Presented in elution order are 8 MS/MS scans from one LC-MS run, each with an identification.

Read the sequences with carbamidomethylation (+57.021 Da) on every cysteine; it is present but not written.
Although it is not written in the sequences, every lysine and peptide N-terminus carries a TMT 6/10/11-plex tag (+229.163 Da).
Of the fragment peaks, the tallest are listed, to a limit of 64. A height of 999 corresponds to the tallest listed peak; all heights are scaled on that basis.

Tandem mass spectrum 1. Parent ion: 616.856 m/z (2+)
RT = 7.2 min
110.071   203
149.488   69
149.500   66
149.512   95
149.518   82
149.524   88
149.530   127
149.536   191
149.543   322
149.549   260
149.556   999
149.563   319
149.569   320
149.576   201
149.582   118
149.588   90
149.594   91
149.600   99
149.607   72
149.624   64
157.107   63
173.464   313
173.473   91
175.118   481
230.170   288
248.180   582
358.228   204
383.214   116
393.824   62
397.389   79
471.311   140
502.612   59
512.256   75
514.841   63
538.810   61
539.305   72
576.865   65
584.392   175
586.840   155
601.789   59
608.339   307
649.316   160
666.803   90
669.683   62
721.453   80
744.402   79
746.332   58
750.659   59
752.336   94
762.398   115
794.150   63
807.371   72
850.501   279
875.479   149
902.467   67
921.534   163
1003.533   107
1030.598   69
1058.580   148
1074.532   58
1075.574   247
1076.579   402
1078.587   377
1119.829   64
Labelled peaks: 110.071 [imm H], 157.107 [y1-H2O], 175.118 [y1], 230.170 [whole tag], 358.228 [b1], 383.214 [y3], 471.311 [b2], 512.256 [y4], 584.392 [b3], 608.339 [p-NH3^2+], 649.316 [y5], 721.453 [b4], 762.398 [y6], 850.501 [b5], 875.479 [y7], 921.534 [b6]
Match: QIIHEAHR 0.99
Elemental formula: C51[13C]4H90N17[15N]O14
Intensity explained: 29%
Bond coverage: 7 of 7

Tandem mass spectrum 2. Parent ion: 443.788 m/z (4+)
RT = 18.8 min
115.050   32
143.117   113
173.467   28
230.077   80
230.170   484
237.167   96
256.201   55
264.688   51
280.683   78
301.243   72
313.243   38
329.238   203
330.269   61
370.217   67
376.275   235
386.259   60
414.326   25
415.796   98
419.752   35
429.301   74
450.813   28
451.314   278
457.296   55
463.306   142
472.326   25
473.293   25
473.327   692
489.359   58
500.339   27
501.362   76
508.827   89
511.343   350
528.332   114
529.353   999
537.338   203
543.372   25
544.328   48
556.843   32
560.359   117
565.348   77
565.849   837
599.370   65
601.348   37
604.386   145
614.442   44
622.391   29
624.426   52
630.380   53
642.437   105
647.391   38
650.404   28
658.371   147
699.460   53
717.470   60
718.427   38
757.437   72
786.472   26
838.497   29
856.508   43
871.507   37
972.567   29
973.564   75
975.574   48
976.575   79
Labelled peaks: 115.050 [internal GG], 230.077 [internal GGD], 230.170 [whole tag], 237.167 [y2^2+], 301.243 [a1], 329.238 [b1], 376.275 [y1], 414.326 [a2], 415.796 [y3^2+], 429.301 [internal AK], 451.314 [y4^2+], 473.327 [y2], 501.362 [a3], 508.827 [y5^2+], 511.343 [b3-H2O], 528.332 [y6-H2O^2+], 529.353 [b3], 537.338 [y6^2+], 544.328 [internal DAK], 556.843 [y7-H2O^2+], 565.849 [y7^2+], 601.348 [internal GDAK], 614.442 [a4], 622.391 [y8^2+], 624.426 [b4-H2O], 642.437 [b4], 650.404 [b9^2+], 699.460 [b5], 871.507 [b7]
Match: VLSIGGDAKPK 0.90
Elemental formula: C72[13C]12H145N16[15N]3O21
Intensity explained: 72%
Bond coverage: 9 of 10
Apparently also in the isolation window: VAGAATGVVVASPSK, charge 4, m/z 443.77; its peaks: 457.296 [b3], 463.306 [y2], 560.359 [y3], 599.370 [b5], 647.391 [y4], 718.427 [y5], 757.437 [b7], 856.508 [b8]

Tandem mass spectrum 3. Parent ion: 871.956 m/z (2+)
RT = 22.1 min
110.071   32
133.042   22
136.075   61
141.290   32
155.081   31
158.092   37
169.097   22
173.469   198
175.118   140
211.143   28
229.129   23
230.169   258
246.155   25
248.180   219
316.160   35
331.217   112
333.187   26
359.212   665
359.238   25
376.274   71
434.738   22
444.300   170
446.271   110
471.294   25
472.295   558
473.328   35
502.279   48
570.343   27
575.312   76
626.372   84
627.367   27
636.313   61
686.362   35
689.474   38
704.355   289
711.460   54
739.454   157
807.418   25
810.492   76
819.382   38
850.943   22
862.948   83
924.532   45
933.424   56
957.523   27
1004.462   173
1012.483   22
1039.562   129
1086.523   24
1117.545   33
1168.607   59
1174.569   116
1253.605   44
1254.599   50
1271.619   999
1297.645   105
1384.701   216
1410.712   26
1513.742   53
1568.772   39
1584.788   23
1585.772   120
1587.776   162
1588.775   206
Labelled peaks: 155.081 [internal PG], 158.092 [y1-NH3], 175.118 [y1], 211.143 [internal LP], 229.129 [y2-NH3], 230.169 [whole tag], 246.155 [y2], 316.160 [y3-NH3], 331.217 [a1], 333.187 [y3], 359.212 [b1], 444.300 [a2], 446.271 [y4], 472.295 [b2], 575.312 [y5], 626.372 [b4], 636.313 [y12^2+], 704.355 [y6], 711.460 [a5], 739.454 [b5], 810.492 [b6], 819.382 [y7], 862.948 [p-H2O^2+], 924.532 [b7], 933.424 [y8], 1004.462 [y9], 1039.562 [b8], 1117.545 [y10], 1168.607 [b9], 1174.569 [y11], 1253.605 [y12-H2O], 1254.599 [y12-NH3], 1271.619 [y12], 1297.645 [b10], 1384.701 [y13]
Match: ELPGIANDEELSAR 0.99
Elemental formula: C71[13C]4H124N19[15N]O27
Intensity explained: 75%
Bond coverage: 13 of 13

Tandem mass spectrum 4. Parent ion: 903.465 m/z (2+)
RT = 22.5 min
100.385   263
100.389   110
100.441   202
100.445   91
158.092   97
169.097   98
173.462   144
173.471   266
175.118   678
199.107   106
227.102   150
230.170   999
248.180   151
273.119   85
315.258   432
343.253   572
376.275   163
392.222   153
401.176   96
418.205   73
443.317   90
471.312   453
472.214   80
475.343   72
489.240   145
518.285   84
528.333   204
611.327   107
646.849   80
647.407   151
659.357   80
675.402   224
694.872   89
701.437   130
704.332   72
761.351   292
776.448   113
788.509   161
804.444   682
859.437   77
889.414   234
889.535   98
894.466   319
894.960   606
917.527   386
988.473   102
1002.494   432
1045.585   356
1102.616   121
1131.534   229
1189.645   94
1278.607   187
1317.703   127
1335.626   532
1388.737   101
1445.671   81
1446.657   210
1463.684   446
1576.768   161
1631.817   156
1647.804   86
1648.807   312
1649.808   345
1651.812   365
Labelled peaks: 158.092 [y1-NH3], 175.118 [y1], 230.170 [whole tag], 273.119 [y2-NH3], 315.258 [a1], 343.253 [b1], 401.176 [y4-NH3], 418.205 [y4], 443.317 [a2], 471.312 [b2], 472.214 [y5-NH3], 489.240 [y5], 528.333 [b3], 647.407 [a4], 675.402 [b4], 704.332 [y7], 761.351 [y8], 776.448 [a5], 804.444 [b5], 889.414 [y9], 889.535 [a6], 894.466 [p-H2O^2+], 894.960 [p-NH3^2+], 917.527 [b6], 1002.494 [y10], 1045.585 [b7], 1102.616 [b8], 1131.534 [y11], 1189.645 [b9], 1278.607 [y12], 1317.703 [b10], 1335.626 [y13], 1388.737 [b11], 1445.671 [y14-H2O], 1446.657 [y14-NH3], 1463.684 [y14], 1631.817 [b14]
Match: LQGFELQGSQAAGDR 0.99
Elemental formula: C74[13C]4H125N22[15N]O26
Intensity explained: 71%
Bond coverage: 12 of 14

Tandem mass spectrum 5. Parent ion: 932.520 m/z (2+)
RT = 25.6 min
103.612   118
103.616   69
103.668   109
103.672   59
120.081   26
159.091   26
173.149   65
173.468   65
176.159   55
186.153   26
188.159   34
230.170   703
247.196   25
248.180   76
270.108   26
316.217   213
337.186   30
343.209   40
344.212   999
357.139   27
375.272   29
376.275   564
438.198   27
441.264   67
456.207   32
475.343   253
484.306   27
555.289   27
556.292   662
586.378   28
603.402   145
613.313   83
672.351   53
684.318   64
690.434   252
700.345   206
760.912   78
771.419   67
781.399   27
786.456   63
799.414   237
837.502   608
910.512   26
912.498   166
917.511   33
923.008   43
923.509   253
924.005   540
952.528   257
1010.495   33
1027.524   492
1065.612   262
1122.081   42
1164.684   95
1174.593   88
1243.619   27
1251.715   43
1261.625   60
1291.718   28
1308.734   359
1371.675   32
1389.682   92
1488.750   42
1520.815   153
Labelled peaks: 120.081 [imm F], 230.170 [whole tag], 270.108 [internal PDG], 316.217 [a1], 344.212 [b1], 357.139 [internal PDGS], 376.275 [y1], 441.264 [b2], 456.207 [internal PDGSV], 475.343 [y2], 556.292 [b3], 586.378 [y3-NH3], 603.402 [y3], 613.313 [b4], 672.351 [a5], 690.434 [y4], 700.345 [b5], 760.912 [y12^2+], 771.419 [a6], 781.399 [b6-H2O], 799.414 [b6], 837.502 [y5], 912.498 [b7], 923.509 [p-H2O^2+], 924.005 [p-NH3^2+], 952.528 [y6], 1010.495 [b8-NH3], 1027.524 [b8], 1065.612 [y7], 1164.684 [y8], 1174.593 [b9], 1243.619 [b10-H2O], 1251.715 [y9], 1261.625 [b10], 1291.718 [y10-NH3], 1308.734 [y10], 1371.675 [b11-H2O], 1389.682 [b11], 1488.750 [b12], 1520.815 [y12]
Match: NPDGSVLDFSQVK 0.90
Elemental formula: C77[13C]8H136N18[15N]2O26
Intensity explained: 88%
Bond coverage: 12 of 12

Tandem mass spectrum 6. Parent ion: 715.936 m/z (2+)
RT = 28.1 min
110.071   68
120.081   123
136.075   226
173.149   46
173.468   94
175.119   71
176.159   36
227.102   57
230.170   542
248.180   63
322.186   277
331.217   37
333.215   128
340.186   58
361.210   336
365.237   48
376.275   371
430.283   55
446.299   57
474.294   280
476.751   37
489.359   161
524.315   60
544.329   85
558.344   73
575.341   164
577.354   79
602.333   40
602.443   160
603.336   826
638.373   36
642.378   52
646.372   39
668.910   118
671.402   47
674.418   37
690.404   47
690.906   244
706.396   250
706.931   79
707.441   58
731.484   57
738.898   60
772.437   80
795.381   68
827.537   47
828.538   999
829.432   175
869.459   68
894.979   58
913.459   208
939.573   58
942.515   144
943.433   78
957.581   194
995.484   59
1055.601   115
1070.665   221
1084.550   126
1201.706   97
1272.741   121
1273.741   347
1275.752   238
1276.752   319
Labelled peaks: 227.102 [internal EP], 230.170 [whole tag], 333.215 [a1], 340.186 [internal LEP], 361.210 [b1], 376.275 [y1], 446.299 [a2], 474.294 [b2], 489.359 [y2], 575.341 [a3], 602.443 [y3], 603.336 [b3], 706.931 [p-H2O^2+], 731.484 [y4], 828.538 [y5], 829.432 [b5], 939.573 [y6-H2O], 942.515 [b6], 957.581 [y6], 1055.601 [b7], 1070.665 [y7]
Match: MLEPELLK 0.99
Elemental formula: C60[13C]8H117N11[15N]2O17S
Intensity explained: 54%
Bond coverage: 7 of 7

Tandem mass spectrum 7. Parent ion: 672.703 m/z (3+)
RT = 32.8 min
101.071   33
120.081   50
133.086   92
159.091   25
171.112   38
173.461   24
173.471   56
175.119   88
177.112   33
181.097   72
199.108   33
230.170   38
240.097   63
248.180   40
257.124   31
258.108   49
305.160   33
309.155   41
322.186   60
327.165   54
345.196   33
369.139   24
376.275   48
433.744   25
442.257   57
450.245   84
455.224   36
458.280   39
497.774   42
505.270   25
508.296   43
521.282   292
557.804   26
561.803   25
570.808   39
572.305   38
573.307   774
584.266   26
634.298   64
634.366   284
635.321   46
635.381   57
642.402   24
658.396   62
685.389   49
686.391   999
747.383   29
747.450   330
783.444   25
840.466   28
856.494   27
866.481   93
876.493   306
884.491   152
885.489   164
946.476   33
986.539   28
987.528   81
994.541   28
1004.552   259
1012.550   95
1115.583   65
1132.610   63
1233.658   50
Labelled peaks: 101.071 [imm Q], 120.081 [imm F], 171.112 [internal PT-CO], 175.119 [y1], 181.097 [internal PT-H2O], 199.108 [internal PT], 230.170 [whole tag], 240.097 [internal QE-H2O], 257.124 [internal QQ], 258.108 [internal QE], 305.160 [y2-NH3], 309.155 [internal PTQ-H2O], 322.186 [y2], 327.165 [internal PTQ], 345.196 [b1], 450.245 [y3], 455.224 [internal PTQQ], 458.280 [b2], 521.282 [y4], 557.804 [y9-H2O^2+], 573.307 [b3], 584.266 [internal PTQQE], 634.366 [y5], 658.396 [a4], 686.391 [b4], 747.450 [y6], 783.444 [b5], 856.494 [a6], 866.481 [b6-H2O], 876.493 [y7], 884.491 [b6], 885.489 [b6 isotope], 986.539 [y8-H2O], 987.528 [y8-NH3], 994.541 [b7-H2O], 1004.552 [y8], 1012.550 [b7], 1115.583 [y9-NH3], 1132.610 [y9], 1233.658 [y10]
Match: DLDLPTQQELLAQFR 0.99
Elemental formula: C87[13C]4H147N22[15N]O28
Intensity explained: 84%
Bond coverage: 14 of 14

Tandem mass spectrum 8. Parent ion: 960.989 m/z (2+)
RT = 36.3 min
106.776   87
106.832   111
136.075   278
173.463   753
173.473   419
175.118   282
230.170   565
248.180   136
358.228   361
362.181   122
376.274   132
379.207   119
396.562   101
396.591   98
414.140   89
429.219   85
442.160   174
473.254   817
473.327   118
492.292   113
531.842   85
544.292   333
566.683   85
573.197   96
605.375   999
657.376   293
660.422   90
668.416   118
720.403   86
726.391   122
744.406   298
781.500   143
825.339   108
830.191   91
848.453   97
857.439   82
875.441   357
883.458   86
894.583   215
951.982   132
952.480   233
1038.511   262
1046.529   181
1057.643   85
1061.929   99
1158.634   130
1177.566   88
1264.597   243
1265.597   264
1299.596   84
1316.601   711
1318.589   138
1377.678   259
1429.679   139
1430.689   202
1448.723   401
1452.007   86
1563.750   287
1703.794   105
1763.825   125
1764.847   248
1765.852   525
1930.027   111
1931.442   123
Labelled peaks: 136.075 [imm Y], 175.118 [y1], 230.170 [whole tag], 358.228 [b1], 362.181 [y3-NH3], 379.207 [y3], 442.160 [internal YYD], 473.254 [b2], 492.292 [y4], 544.292 [b3], 573.197 [internal MYYD], 605.375 [y5], 657.376 [b4], 720.403 [y6], 726.391 [b5-H2O], 744.406 [b5], 857.439 [b6-H2O], 875.441 [b6], 883.458 [y7], 951.982 [p-H2O^2+], 952.480 [p-NH3^2+], 1038.511 [b7], 1046.529 [y8], 1177.566 [y9], 1264.597 [y10], 1265.597 [y10 isotope], 1316.601 [b9], 1377.678 [y11], 1429.679 [b10], 1430.689 [b10 isotope], 1448.723 [y12], 1563.750 [y13]
Match: QDALSMYYDIIFGR 0.99
Elemental formula: C85[13C]4H134N19[15N]O25S
Intensity explained: 64%
Bond coverage: 12 of 13

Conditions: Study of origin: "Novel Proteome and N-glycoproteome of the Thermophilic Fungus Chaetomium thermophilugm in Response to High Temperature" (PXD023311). Source species: Thermochaetoides thermophila. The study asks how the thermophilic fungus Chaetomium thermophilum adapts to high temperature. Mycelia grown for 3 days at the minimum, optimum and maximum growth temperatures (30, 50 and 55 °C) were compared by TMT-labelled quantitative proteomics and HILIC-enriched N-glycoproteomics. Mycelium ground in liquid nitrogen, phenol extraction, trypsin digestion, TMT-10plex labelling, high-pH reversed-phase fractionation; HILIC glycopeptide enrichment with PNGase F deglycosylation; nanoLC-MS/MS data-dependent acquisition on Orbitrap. Conditions of this sample: strain: CGMCC 3.17990; material: mycelium; medium: CCM medium; time: 3 days growth; temperature: 30, 50 and 55 °C mixed in one TMT set; fraction: 2. Digestion of the proteins employed trypsin. The spectra come from Q Exactive Plus, and fragmentation was by HCD.